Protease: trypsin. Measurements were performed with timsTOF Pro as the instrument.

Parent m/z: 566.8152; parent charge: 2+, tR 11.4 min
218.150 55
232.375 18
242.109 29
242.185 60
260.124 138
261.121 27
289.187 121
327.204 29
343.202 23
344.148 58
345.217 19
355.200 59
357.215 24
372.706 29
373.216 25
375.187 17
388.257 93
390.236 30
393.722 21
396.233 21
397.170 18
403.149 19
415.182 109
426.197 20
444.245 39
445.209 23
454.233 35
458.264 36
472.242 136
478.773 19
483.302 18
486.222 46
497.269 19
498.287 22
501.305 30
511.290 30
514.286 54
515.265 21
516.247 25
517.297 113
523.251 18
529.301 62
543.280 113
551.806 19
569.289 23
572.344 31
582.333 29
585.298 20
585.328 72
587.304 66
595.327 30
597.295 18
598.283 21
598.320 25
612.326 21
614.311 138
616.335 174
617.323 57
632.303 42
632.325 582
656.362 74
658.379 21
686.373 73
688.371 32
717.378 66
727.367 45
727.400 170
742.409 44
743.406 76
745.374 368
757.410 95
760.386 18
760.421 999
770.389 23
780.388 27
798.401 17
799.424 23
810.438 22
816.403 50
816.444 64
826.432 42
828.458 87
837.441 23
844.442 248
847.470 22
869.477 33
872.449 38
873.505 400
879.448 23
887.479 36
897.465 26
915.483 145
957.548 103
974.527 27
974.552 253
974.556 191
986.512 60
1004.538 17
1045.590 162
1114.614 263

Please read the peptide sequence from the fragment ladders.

Precursor m/z = 566.8152, charge = 2+, neutral mass = 1131.616 Da.

The y series is read from the C-terminus and starts from water plus a proton (19.018):
y2 218.150: +199.132 = tentatively A + K, order unknown
y3 289.187: +71.037 = A
y5 517.297: +228.110 = tentatively D + L/I, or E + V, or M + P, order unknown
y6 632.325: +115.028 = D
y7 760.421: +128.096 = K
y8 873.505: +113.084 = L/I
y9 974.552: +101.047 = T
y10 1045.590: +71.038 = A
Remainder from the last y ion to MH+: 87.03 = S

Series: b; read from: N-terminus; start: a proton (1.007):
b(n) 260.124: +259.117 = tentatively C(+57.02) + V, or K + M, or M + Q, order unknown
b(n) 501.305: +241.181 = tentatively K + L/I, order unknown
b(n) 616.335: +115.030 = D
b(n) 844.442: +228.107 = tentatively D + L/I, or E + V, or M + P, order unknown
b(n) 915.483: +71.041 = A
b(n) 986.512: +71.029 = A
The last b ion falls 128.10 short of MH+ minus water, which corresponds to K

Reading, N- to C-terminus: SATLKD(228.107 Da)AAK (unresolved stretches are given as masses). Leu and Ile weigh the same, so both are written L.

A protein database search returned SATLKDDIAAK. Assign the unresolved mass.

228.107 Da is DI, whose residues add up to 228.111.
The peptide's calculated mass is 1131.614 Da.

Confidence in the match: very strong, 99%
Identified fragments:
218.150 → y2 +AK
289.187 → y3 +A
517.297 → y5 +DI
632.325 → y6 +D
760.421 → y7 +K
873.505 → y8 +L
974.552 → y9 +T
1045.590 → y10 +A
260.124 → b3 +SAT
501.305 → b5 +LK
616.335 → b6 +D
844.442 → b8 +DI
915.483 → b9 +A
986.512 → b10 +A
614.311 → y6-H2O
742.409 → y7-H2O
478.773 → y9-H2O++
355.200 → b4-H2O
598.320 → b6-H2O
826.432 → b8-H2O
897.465 → b9-H2O
816.444 → a8
887.479 → a9
242.185 → internal LK
344.148 → internal DDI
357.215 → internal LKD
415.182 → internal DDIA
458.264 → internal TLKD
472.242 → internal LKDD